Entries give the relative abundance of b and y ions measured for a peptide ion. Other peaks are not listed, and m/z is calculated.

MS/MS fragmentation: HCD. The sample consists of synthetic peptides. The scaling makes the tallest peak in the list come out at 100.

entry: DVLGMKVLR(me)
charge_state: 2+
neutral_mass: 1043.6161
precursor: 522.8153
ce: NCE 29
ms2:
  - {peak_mz: 189.13, i: 7, assignment: "y_1"}
  - {peak_mz: 215.10, i: 35, assignment: "b_2"}
  - {peak_mz: 302.22, i: 6, assignment: "y_2"}
  - {peak_mz: 328.19, i: 6, assignment: "b_3"}
  - {peak_mz: 330.71, i: 3, assignment: "y_5²⁺"}
  - {peak_mz: 359.23, i: 31, assignment: "y_6²⁺"}
  - {peak_mz: 385.21, i: 12, assignment: "b_4"}
  - {peak_mz: 401.29, i: 10, assignment: "y_3"}
  - {peak_mz: 415.77, i: 100, assignment: "y_7²⁺"}
  - {peak_mz: 465.30, i: 18, assignment: "y_8²⁺"}
  - {peak_mz: 529.38, i: 22, assignment: "y_4"}
  - {peak_mz: 660.42, i: 14, assignment: "y_5"}
  - {peak_mz: 717.44, i: 77, assignment: "y_6"}
  - {peak_mz: 830.53, i: 46, assignment: "y_7"}
  - {peak_mz: 856.50, i: 2, assignment: "b_8"}

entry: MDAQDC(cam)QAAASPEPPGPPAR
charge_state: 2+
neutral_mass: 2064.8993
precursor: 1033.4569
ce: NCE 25
ms2:
  - {peak_mz: 175.12, i: 1, assignment: "y_1"}
  - {peak_mz: 318.11, i: 2, assignment: "b_3"}
  - {peak_mz: 440.26, i: 8, assignment: "y_4"}
  - {peak_mz: 446.17, i: 5, assignment: "b_4"}
  - {peak_mz: 497.28, i: 3, assignment: "y_5"}
  - {peak_mz: 561.20, i: 7, assignment: "b_5"}
  - {peak_mz: 594.34, i: 8, assignment: "y_6"}
  - {peak_mz: 691.39, i: 98, assignment: "y_7"}
  - {peak_mz: 721.23, i: 7, assignment: "b_6"}
  - {peak_mz: 753.36, i: 1, assignment: "y_15²⁺"}
  - {peak_mz: 820.43, i: 1, assignment: "y_8"}
  - {peak_mz: 849.29, i: 11, assignment: "b_7"}
  - {peak_mz: 874.90, i: 4, assignment: "y_17²⁺"}
  - {peak_mz: 910.42, i: 6, assignment: "y_18²⁺"}
  - {peak_mz: 917.48, i: 98, assignment: "y_9"}
  - {peak_mz: 920.32, i: 21, assignment: "b_8"}
  - {peak_mz: 991.36, i: 25, assignment: "b_9"}
  - {peak_mz: 1004.52, i: 100, assignment: "y_10"}
  - {peak_mz: 1062.40, i: 36, assignment: "b_10"}
  - {peak_mz: 1075.55, i: 56, assignment: "y_11"}
  - {peak_mz: 1146.59, i: 45, assignment: "y_12"}
  - {peak_mz: 1149.43, i: 32, assignment: "b_11"}
  - {peak_mz: 1217.63, i: 34, assignment: "y_13"}
  - {peak_mz: 1345.69, i: 12, assignment: "y_14"}
  - {peak_mz: 1375.53, i: 20, assignment: "b_13"}
  - {peak_mz: 1505.72, i: 10, assignment: "y_15"}
  - {peak_mz: 1620.74, i: 11, assignment: "y_16"}

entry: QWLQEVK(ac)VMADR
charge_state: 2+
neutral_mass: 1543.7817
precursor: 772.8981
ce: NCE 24
ms2:
  - {peak_mz: 175.12, i: 15, assignment: "y_1"}
  - {peak_mz: 290.15, i: 12, assignment: "y_2"}
  - {peak_mz: 315.15, i: 49, assignment: "b_2"}
  - {peak_mz: 361.18, i: 36, assignment: "y_3"}
  - {peak_mz: 428.23, i: 40, assignment: "b_3"}
  - {peak_mz: 492.22, i: 70, assignment: "y_4"}
  - {peak_mz: 556.29, i: 10, assignment: "b_4"}
  - {peak_mz: 559.29, i: 26, assignment: "y_9²⁺"}
  - {peak_mz: 591.29, i: 58, assignment: "y_5"}
  - {peak_mz: 615.83, i: 23, assignment: "y_10²⁺"}
  - {peak_mz: 685.33, i: 11, assignment: "b_5"}
  - {peak_mz: 708.87, i: 9, assignment: "y_11²⁺"}
  - {peak_mz: 761.40, i: 100, assignment: "y_6"}
  - {peak_mz: 784.40, i: 13, assignment: "b_6"}
  - {peak_mz: 860.47, i: 66, assignment: "y_7"}
  - {peak_mz: 954.50, i: 11, assignment: "b_7"}
  - {peak_mz: 989.51, i: 84, assignment: "y_8"}
  - {peak_mz: 1053.57, i: 10, assignment: "b_8"}
  - {peak_mz: 1117.57, i: 93, assignment: "y_9"}
  - {peak_mz: 1184.61, i: 6, assignment: "b_9"}
  - {peak_mz: 1230.65, i: 87, assignment: "y_10"}
  - {peak_mz: 1416.73, i: 2, assignment: "y_11"}

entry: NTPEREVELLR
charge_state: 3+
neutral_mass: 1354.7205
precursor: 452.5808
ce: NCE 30
ms2:
  - {peak_mz: 175.12, i: 8, assignment: "y_1"}
  - {peak_mz: 216.10, i: 7, assignment: "b_2"}
  - {peak_mz: 288.20, i: 2, assignment: "y_2"}
  - {peak_mz: 401.29, i: 6, assignment: "y_3"}
  - {peak_mz: 457.77, i: 6, assignment: "y_7²⁺"}
  - {peak_mz: 522.30, i: 8, assignment: "y_8²⁺"}
  - {peak_mz: 530.33, i: 7, assignment: "y_4"}
  - {peak_mz: 570.82, i: 100, assignment: "y_9²⁺"}
  - {peak_mz: 621.35, i: 7, assignment: "y_10²⁺"}
  - {peak_mz: 629.40, i: 2, assignment: "y_5"}
  - {peak_mz: 758.44, i: 3, assignment: "y_6"}

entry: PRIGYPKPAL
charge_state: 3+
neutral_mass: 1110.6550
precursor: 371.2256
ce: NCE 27
ms2:
  - {peak_mz: 132.10, i: 30, assignment: "y_1"}
  - {peak_mz: 203.14, i: 6, assignment: "y_2"}
  - {peak_mz: 212.64, i: 10, assignment: "b_4²⁺"}
  - {peak_mz: 254.16, i: 20, assignment: "b_2"}
  - {peak_mz: 263.17, i: 35, assignment: "y_5²⁺"}
  - {peak_mz: 294.17, i: 7, assignment: "b_5²⁺"}
  - {peak_mz: 300.19, i: 89, assignment: "y_3"}
  - {peak_mz: 342.70, i: 4, assignment: "b_6²⁺"}
  - {peak_mz: 367.25, i: 4, assignment: "b_3"}
  - {peak_mz: 406.74, i: 3, assignment: "b_7²⁺"}
  - {peak_mz: 424.27, i: 100, assignment: "b_4"}
  - {peak_mz: 428.29, i: 15, assignment: "y_4"}
  - {peak_mz: 455.27, i: 8, assignment: "b_8²⁺"}
  - {peak_mz: 490.79, i: 28, assignment: "b_9²⁺"}
  - {peak_mz: 507.81, i: 3, assignment: "y_9²⁺"}
  - {peak_mz: 525.34, i: 68, assignment: "y_5"}
  - {peak_mz: 587.33, i: 46, assignment: "b_5"}
  - {peak_mz: 684.38, i: 1, assignment: "b_6"}
  - {peak_mz: 688.40, i: 3, assignment: "y_6"}
  - {peak_mz: 812.48, i: 20, assignment: "b_7"}

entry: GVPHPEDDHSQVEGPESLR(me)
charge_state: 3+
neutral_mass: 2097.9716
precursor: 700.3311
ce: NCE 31
ms2:
  - {peak_mz: 157.10, i: 2, assignment: "b_2"}
  - {peak_mz: 189.13, i: 3, assignment: "y_1"}
  - {peak_mz: 254.15, i: 1, assignment: "b_3"}
  - {peak_mz: 308.18, i: 2, assignment: "y_5²⁺"}
  - {peak_mz: 389.25, i: 4, assignment: "y_3"}
  - {peak_mz: 391.21, i: 7, assignment: "b_4"}
  - {peak_mz: 492.71, i: 4, assignment: "b_9²⁺"}
  - {peak_mz: 536.23, i: 4, assignment: "b_10²⁺"}
  - {peak_mz: 600.26, i: 8, assignment: "b_11²⁺"}
  - {peak_mz: 615.35, i: 8, assignment: "y_5"}
  - {peak_mz: 626.82, i: 4, assignment: "y_11²⁺"}
  - {peak_mz: 649.79, i: 4, assignment: "b_12²⁺"}
  - {peak_mz: 672.37, i: 25, assignment: "y_6"}
  - {peak_mz: 684.33, i: 5, assignment: "y_12²⁺"}
  - {peak_mz: 714.31, i: 4, assignment: "b_13²⁺"}
  - {peak_mz: 732.33, i: 2, assignment: "b_7"}
  - {peak_mz: 741.84, i: 3, assignment: "y_13²⁺"}
  - {peak_mz: 742.82, i: 2, assignment: "b_14²⁺"}
  - {peak_mz: 801.41, i: 24, assignment: "y_7"}
  - {peak_mz: 806.37, i: 3, assignment: "y_14²⁺"}
  - {peak_mz: 847.36, i: 3, assignment: "b_8"}
  - {peak_mz: 854.89, i: 100, assignment: "y_15²⁺"}
  - {peak_mz: 900.48, i: 15, assignment: "y_8"}
  - {peak_mz: 923.42, i: 6, assignment: "y_16²⁺"}
  - {peak_mz: 971.95, i: 7, assignment: "y_17²⁺"}
  - {peak_mz: 984.42, i: 2, assignment: "b_9"}
  - {peak_mz: 1028.54, i: 6, assignment: "y_9"}
  - {peak_mz: 1115.57, i: 7, assignment: "y_10"}
  - {peak_mz: 1252.63, i: 2, assignment: "y_11"}